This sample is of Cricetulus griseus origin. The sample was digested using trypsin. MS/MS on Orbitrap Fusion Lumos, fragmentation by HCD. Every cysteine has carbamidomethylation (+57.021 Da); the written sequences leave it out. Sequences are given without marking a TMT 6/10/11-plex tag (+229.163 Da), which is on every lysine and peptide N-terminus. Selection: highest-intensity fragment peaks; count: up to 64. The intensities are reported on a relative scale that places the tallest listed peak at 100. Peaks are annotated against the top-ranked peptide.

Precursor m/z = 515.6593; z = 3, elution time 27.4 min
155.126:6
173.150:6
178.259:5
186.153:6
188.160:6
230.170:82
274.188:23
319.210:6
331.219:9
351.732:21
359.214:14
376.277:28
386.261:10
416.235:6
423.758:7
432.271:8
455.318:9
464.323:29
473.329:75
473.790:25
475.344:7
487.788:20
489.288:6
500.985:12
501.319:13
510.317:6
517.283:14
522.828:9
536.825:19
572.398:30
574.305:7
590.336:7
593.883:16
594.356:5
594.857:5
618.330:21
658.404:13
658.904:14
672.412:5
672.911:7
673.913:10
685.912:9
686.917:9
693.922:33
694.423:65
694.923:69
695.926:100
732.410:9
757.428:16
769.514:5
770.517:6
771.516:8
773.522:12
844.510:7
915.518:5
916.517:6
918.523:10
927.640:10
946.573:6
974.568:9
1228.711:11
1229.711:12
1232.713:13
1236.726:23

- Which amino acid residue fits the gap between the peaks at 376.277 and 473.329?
  The residue mass of proline (P) is 97.053, which matches the gap of 97.052.

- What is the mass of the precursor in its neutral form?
  1543.956 Da, where the mass equals 3 times (m/z − 1.00728).

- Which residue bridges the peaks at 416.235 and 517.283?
  The residue mass of threonine (T) is 101.048, which matches the gap of 101.048.

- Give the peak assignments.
  intact tag	230.17
a1	331.22
b1	359.21
y1	376.28
b2	416.24
y2-H2O	455.32
y4²⁺	464.32
y2	473.33
a3	489.29
b3	517.28
b6²⁺	536.83
a4	590.34
y7²⁺	593.88
b4	618.33
y4	927.64

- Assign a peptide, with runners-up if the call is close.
  EGTTPKPK, probability 0.99

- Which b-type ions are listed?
  b1, b2, b3, b4 and b6.